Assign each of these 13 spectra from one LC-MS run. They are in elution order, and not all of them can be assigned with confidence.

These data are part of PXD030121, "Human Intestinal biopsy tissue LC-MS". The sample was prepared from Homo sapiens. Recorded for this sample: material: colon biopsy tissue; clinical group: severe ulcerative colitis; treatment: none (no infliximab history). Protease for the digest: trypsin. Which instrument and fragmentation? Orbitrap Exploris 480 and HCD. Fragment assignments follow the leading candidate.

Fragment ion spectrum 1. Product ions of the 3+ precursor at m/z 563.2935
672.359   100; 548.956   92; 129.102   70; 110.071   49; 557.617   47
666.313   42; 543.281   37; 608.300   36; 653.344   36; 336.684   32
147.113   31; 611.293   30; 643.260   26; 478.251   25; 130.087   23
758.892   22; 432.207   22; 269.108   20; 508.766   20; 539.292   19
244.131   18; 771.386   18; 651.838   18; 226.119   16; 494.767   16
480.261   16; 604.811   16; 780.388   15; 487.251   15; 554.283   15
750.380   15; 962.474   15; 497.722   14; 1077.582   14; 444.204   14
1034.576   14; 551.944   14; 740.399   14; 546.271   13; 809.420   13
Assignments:
672.359  y(6)
129.102  y(1)-H2O
110.071  immonium H
557.617  prec-NH3 3+
336.684  y(6) 2+
147.113  y(1)
611.293  b(5)
130.087  y(1)-NH3
269.108  HM internal
508.766  b(8) 2+
539.292  y(9) 2+
244.131  b(2)
771.386  b(13) 2+
226.119  b(2)-H2O
480.261  b(4)
604.811  y(10) 2+
780.388  y(13) 2+
1077.582  y(9)
809.420  y(7)
First choice: KDVHMPK[+43.0058]HPELADK
Chance of being right: 90%
Could also be: none found

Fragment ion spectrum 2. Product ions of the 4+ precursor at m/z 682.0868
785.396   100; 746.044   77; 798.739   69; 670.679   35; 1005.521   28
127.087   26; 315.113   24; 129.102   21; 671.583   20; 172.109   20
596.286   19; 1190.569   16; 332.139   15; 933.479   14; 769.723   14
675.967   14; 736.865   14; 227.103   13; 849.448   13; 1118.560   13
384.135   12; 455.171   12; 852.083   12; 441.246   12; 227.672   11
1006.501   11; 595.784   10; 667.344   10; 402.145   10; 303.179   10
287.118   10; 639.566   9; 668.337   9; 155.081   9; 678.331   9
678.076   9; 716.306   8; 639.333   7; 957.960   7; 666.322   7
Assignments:
785.396  y(14) 2+
746.044  y(20) 3+
798.739  y(22) 3+
670.679  y(18) 3+
1005.521  y(18) 2+
127.087  PG-CO internal
315.113  b(2)-NH3
596.286  PC[+57.0215]PGLA internal
1190.569  y(10)
332.139  b(2)
933.479  y(8)
769.723  y(21) 3+
736.865  y(13) 2+
227.103  PE internal
849.448  y(15) 2+
1118.560  y(20) 2+
852.083  y(23) 3+
441.246  PSQK internal
595.784  y(10) 2+
667.344  PEPSQK internal
402.145  b(3)-NH3
303.179  y(2)
155.081  PG internal
716.306  b(6)
666.322  y(5)
First choice: K[+43.0058]C[+57.0215]SAPEPSQKPPGKPC[+57.0215]PGLAYEQR
Chance of being right: 70%
Could also be: [+43.0058]-KC[+57.0215]SAPEPSQKPPGKPC[+57.0215]PGLAYEQR (confidence 15%)

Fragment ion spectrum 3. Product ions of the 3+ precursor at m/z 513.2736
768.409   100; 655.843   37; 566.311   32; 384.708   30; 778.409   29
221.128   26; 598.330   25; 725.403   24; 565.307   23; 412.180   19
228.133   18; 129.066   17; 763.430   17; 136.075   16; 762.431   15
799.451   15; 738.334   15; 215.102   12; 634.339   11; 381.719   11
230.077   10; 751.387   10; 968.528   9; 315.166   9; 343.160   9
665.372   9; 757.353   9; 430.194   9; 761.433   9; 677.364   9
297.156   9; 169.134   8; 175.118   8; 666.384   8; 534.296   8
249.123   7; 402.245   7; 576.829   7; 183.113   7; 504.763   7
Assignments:
768.409  y(6)
655.843  y(12) 2+
384.708  y(6) 2+
598.330  y(11) 2+
228.133  b(3)
129.066  b(2)
215.102  VD internal
230.077  DGG internal
751.387  y(6)-NH3
968.528  y(8)
315.166  a(4)
343.160  b(4)
175.118  y(1)
534.296  y(4)
First choice: GAVDGGLSIPHSTK[+43.0058]R
Chance of being right: 80%
Could also be: anything else (confidence 20%)

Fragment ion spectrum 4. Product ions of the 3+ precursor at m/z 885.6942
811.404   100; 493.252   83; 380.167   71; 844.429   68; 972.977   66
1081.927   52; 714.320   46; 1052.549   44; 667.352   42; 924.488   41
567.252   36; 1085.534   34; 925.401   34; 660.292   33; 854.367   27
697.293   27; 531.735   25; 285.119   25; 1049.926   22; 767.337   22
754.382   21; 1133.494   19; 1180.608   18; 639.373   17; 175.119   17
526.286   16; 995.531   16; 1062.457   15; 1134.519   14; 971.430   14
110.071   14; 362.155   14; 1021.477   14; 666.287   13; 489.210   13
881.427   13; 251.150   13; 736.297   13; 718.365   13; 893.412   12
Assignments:
493.252  b(4)
380.167  b(3)
1081.927  y(19) 2+
567.252  y(11) 2+
925.401  y(9)
660.292  y(12) 2+
854.367  y(8)
531.735  y(10) 2+
1049.926  y(19)-CH4SO 2+
767.337  y(7)
1133.494  y(11)
175.119  y(1)
1062.457  y(10)
110.071  immonium H
362.155  b(3)-H2O
666.287  y(6)
881.427  b(7)
251.150  HI internal
718.365  b(6)
First choice: NQHIPQYC[+57.0215]GSC[+47.9847]WAHASTSAM[+15.9949]ADR
Chance of being right: 85%
Could also be: anything else (confidence 15%)

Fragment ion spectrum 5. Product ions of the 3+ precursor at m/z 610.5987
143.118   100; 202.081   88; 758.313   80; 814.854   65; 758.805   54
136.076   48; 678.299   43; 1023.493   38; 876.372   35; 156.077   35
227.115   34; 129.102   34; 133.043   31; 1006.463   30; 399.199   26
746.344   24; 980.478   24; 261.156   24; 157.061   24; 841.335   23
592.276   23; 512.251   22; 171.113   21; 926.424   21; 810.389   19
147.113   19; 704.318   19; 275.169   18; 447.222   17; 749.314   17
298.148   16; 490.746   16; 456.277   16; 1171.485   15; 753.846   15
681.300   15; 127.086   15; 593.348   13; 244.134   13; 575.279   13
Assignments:
202.081  b(2)
758.313  y(13) 2+
814.854  y(14) 2+
678.299  y(12) 2+
129.102  y(1)-H2O
133.043  immonium C(cam)
261.156  y(2)
841.335  y(7)
147.113  y(1)
704.318  y(6)
447.222  y(4)
749.314  y(13)-H2O 2+
1171.485  y(10)
575.279  y(5)
First choice: SNLC[+57.0215]ALC[+57.0215]IGDEQGENK and a sodium ion in place of a proton (+21.982 Da), position not fixed by the fragments
Chance of being right: 90%
Could also be: none found

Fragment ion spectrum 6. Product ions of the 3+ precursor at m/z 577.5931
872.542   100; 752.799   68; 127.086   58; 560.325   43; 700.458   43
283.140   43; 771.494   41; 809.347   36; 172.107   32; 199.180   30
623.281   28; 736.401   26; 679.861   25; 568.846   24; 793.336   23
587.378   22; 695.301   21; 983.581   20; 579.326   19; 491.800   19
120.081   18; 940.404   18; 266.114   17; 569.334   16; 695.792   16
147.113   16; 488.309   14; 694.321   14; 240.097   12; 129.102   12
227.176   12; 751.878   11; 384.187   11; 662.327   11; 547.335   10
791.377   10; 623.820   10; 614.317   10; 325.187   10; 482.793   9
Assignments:
752.799  y(13) 2+
809.347  y(14) 2+
199.180  a(2)
623.281  y(5)
793.336  b(7)
120.081  immonium F
940.404  b(8)
694.321  y(6)
227.176  b(2)
791.377  y(7)
First choice: ILDQGEDFPASEMTR with a sodium ion in place of a proton (+21.982 Da) (unlocalised)
Chance of being right: 90%
Could also be: none found

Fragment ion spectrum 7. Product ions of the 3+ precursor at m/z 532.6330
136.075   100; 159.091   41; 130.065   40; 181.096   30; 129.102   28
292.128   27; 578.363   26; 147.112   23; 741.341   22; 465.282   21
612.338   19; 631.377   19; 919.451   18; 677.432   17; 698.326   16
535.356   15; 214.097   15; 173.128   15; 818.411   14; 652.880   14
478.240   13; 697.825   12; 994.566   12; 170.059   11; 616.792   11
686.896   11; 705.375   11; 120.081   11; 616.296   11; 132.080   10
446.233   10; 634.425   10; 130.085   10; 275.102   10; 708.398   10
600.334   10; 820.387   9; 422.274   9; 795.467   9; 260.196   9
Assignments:
136.075  immonium Y
129.102  y(1)-H2O
292.128  b(2)
578.363  y(4)
147.112  y(1)
465.282  y(3)
919.451  b(8)
677.432  y(5)
652.880  y(11) 2+
120.081  immonium F
130.085  y(1)-NH3
275.102  b(2)-NH3
708.398  y(12)-NH3 2+
820.387  b(7)
First choice: YQLDKDGVVLFK[+43.0058]K
Chance of being right: 90%
Could also be: none found

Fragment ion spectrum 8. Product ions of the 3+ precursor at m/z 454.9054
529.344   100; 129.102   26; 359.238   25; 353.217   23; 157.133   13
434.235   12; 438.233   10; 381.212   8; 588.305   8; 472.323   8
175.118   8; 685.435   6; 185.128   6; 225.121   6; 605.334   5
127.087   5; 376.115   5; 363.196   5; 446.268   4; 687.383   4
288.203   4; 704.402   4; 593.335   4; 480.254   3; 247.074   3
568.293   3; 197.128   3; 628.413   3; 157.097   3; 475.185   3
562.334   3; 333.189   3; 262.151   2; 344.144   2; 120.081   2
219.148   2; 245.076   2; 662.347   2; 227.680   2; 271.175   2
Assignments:
157.133  a(2)
434.235  y(4)
588.305  y(5)-NH3
175.118  y(1)
185.128  b(2)
605.334  y(5)
363.196  y(3)
704.402  y(6)
262.151  y(2)
First choice: ALMDEVVK[+43.0058]ATSR
Chance of being right: 90%
Could also be: none found

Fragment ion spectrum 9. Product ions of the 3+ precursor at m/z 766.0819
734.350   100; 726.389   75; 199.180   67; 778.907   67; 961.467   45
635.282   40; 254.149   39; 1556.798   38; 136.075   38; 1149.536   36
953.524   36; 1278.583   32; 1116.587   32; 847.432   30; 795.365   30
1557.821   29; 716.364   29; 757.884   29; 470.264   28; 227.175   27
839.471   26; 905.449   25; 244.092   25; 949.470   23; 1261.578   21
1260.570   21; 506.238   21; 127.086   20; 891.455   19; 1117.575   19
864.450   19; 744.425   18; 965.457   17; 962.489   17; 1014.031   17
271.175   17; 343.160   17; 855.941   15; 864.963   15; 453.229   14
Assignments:
726.389  y(7)
199.180  a(2)
778.907  y(14) 2+
1556.798  y(14)
136.075  immonium Y
953.524  y(9)
1116.587  y(10)
470.264  b(4)
227.175  b(2)
839.471  y(8)
864.450  y(15) 2+
343.160  NEV internal
855.941  y(15)-NH3 2+
453.229  b(4)-NH3
First choice: IINEVK[+43.0058]PTEIYNLGAQSHVK
Chance of being right: 40%
Could also be: anything else (confidence 60%)

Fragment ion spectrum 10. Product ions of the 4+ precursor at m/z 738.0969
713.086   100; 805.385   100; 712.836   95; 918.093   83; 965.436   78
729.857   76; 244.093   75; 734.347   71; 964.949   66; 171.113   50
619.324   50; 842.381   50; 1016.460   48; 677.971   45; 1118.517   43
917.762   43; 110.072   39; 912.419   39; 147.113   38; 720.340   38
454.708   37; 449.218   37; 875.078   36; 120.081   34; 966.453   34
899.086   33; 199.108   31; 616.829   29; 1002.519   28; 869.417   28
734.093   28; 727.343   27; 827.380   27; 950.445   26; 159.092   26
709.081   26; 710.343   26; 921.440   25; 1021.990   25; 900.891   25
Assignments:
713.086  y(27) 4+ isotope
805.385  y(8)
712.836  y(27) 4+
918.093  y(26) 3+ isotope
734.347  y(7)
964.949  y(18) 2+
171.113  a(2)
619.324  y(6)
1016.460  b(19) 2+
917.762  y(26) 3+
110.072  immonium H
912.419  y(17)-H2O 2+
147.113  y(1)
454.708  b(9) 2+
449.218  y(4)
875.078  y(24) 3+
199.108  b(2)
921.440  y(17) 2+
First choice: TPGAVNAC[+57.0215]HLSC[+57.0215]SALLQDNIADAVAC[+57.0215]AK with a sodium ion in place of a proton (+21.982 Da); the site is not settled
Chance of being right: 40%
Could also be: anything else (confidence 60%)

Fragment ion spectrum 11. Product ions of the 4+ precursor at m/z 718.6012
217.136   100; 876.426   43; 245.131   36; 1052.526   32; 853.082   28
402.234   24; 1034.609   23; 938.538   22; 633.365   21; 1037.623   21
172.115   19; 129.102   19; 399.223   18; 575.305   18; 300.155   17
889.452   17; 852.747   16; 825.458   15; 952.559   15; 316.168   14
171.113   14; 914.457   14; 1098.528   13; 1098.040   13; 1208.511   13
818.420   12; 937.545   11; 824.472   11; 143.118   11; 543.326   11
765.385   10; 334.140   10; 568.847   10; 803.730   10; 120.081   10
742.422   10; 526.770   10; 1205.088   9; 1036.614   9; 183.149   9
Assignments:
217.136  a(2)
876.426  y(23) 3+
245.131  b(2)
1052.526  y(9)
853.082  y(22) 3+ isotope
129.102  y(1)-H2O
575.305  y(5)
889.452  y(8)
852.747  y(22) 3+
316.168  b(3)
171.113  GL internal
1098.040  y(19) 2+
818.420  y(7)
143.118  GL-CO internal
765.385  y(20) 3+
334.140  AFD internal
803.730  y(21) 3+
120.081  immonium F
526.770  y(9) 2+
1205.088  y(21) 2+
First choice: MLAFDVNDEKNWGLSVYADKPETTK
Chance of being right: 90%
Could also be: none found

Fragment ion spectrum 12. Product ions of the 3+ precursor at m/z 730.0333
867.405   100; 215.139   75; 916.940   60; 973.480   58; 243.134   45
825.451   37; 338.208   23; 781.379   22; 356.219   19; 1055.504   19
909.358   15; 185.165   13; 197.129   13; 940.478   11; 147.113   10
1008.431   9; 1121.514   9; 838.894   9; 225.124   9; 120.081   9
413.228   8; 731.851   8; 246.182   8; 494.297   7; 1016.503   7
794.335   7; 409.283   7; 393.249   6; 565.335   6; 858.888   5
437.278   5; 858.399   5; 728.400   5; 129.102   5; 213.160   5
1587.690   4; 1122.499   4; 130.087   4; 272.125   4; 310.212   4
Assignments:
867.405  y(16) 2+
215.139  a(2)
916.940  y(17) 2+
973.480  y(18) 2+
243.134  b(2)
825.451  y(7)
338.208  b(3)-H2O
781.379  y(14) 2+
356.219  b(3)
185.165  LV-CO internal
197.129  y(3) 2+
940.478  y(8)
147.113  y(1)
838.894  y(15) 2+
225.124  b(2)-H2O
120.081  immonium F
413.228  y(7) 2+
731.851  y(13) 2+
246.182  y(2)
494.297  y(4)
393.249  y(3)
565.335  y(5)
858.888  y(16)-NH3 2+
437.278  b(4)-H2O
858.399  y(16)-H2O 2+
728.400  y(6)
129.102  y(1)-H2O
213.160  LV internal
130.087  y(1)-NH3
272.125  VGD internal
First choice: EILVGDVGQTVDDPYATFVK with a sodium ion in place of a proton (+21.982 Da); the site is not settled
Chance of being right: 90%
Could also be: none found

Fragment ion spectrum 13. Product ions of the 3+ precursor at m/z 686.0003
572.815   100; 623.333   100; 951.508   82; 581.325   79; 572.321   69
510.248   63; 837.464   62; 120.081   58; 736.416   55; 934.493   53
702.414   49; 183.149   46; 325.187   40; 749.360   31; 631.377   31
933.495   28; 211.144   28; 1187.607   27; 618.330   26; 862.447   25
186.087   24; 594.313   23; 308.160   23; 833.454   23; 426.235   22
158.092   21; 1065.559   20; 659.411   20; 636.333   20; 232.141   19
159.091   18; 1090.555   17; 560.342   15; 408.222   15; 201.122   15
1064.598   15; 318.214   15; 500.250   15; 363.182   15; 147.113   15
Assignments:
120.081  immonium F
934.493  y(8)
702.414  y(6)
631.377  y(5)
186.087  b(2)
833.454  y(7)
158.092  a(2)
560.342  y(4)
408.222  y(7)-H2O 2+
318.214  y(2)
500.250  b(5)
147.113  y(1)
First choice: NATNVEQSFMTMAAEIK[+43.0058]K
Chance of being right: 90%
Could also be: none found